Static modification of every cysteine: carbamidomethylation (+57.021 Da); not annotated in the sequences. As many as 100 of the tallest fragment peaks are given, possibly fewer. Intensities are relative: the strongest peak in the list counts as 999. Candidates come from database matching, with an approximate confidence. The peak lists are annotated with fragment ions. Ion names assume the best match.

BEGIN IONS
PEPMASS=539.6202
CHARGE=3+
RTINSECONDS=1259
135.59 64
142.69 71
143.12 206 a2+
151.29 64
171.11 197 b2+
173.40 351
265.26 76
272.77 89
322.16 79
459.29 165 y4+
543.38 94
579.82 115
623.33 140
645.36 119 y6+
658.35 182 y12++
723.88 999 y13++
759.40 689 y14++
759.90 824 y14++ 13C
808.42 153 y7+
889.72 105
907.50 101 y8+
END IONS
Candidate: VAMASHLVYGEPSKK (firm)
Calculated monoisotopic mass: 1615.8392 Da
Bonds covered: 7 of 14
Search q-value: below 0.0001
Species: Ferrimicrobium acidiphilum
Stretches of unproven order: A4-L7, G10-E11, P12-K15

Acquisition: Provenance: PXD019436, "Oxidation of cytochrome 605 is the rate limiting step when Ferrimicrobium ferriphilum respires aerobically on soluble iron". Biological source: Ferrimicrobium acidiphilum DSM 19497. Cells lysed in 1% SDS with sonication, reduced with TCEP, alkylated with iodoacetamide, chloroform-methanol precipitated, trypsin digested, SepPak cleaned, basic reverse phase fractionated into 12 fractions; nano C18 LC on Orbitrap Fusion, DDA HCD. The peptides result from digestion with trypsin. Fragmentation by HCD; spectra measured on Orbitrap Fusion.